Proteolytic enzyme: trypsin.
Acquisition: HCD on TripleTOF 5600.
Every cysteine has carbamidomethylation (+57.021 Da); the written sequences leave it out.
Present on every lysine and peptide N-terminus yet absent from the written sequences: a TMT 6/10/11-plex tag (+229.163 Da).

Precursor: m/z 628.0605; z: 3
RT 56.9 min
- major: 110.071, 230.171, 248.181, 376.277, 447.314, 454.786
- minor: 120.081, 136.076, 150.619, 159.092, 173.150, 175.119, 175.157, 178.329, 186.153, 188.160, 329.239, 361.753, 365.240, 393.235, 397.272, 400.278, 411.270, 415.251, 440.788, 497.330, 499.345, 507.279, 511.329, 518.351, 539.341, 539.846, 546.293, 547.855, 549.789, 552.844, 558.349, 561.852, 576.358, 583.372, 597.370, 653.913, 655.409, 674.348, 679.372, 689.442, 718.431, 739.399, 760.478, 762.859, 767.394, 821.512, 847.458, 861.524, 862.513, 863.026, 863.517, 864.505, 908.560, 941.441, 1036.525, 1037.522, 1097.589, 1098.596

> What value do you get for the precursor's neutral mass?
Result 1881.160 Da; calc: (m/z − 1.00728) × 3.

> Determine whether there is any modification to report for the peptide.
No.

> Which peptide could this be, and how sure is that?
YKASITALEAK - secure

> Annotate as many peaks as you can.
376.28 = y1+, 447.31 = y2+, 576.36 = y3+, 689.44 = y4+, 760.48 = y5+, 861.52 = y6+, 393.24 = b1+, 411.27 = b3++, 908.56 = b4+, 454.79 = b4++, 511.33 = b5++, 561.85 = b6++, 597.37 = b7++, 653.91 = b8++, 718.43 = b9++, 558.35 = y3-H2O+, 552.84 = b6-H2O++, 365.24 = a1+, 136.08 = imm. Y, 230.17 = whole tag

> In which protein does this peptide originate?
Myosin-9 (MYH9, P35579), residues 1805 to 1815.